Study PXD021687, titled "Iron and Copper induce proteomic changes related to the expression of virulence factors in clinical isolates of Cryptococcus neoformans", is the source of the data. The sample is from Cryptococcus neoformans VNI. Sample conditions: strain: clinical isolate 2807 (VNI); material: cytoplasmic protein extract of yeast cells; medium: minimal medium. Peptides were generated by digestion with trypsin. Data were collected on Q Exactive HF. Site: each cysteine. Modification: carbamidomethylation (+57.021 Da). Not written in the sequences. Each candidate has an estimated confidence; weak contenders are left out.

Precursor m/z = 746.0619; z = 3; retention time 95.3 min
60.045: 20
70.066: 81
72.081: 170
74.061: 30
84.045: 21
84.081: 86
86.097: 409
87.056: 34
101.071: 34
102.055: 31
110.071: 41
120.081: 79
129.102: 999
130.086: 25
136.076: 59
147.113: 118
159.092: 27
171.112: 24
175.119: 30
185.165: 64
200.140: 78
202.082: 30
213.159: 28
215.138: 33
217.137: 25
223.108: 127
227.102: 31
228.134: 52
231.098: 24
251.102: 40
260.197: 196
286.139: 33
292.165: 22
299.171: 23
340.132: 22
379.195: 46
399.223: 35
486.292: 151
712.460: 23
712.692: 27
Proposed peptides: {"SYKPEELFTEDGKLIPELK": "fairly confident"}
Calculated monoisotopic mass: 2235.1675 Da
Precursor error: -1.6 ppm
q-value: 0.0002
Protein match: Phosphoketolase (CNAG_06923, J9VR37)
Position in protein: 346-364
Species: Cryptococcus neoformans
Stretches of unproven order: S1-Y2, P4-K13, P16-E17
Fragment matches: 60.05 (a1); 70.07 (imm P); 74.06 (y1++); 84.05 (imm E-H2O); 84.08 (imm K-NH3); 86.10 (imm L/I); 102.06 (imm E); 120.08 (imm F); 129.10 (y1-H2O); 130.09 (y1-NH3); 136.08 (imm Y); 147.11 (y1); 223.11 (a2); 227.10 (internal PE); 231.10 (internal TE); 251.10 (b2); 260.20 (y2); 292.17 (internal YK); 379.20 (b3); 486.29 (y4); 712.46 (y6)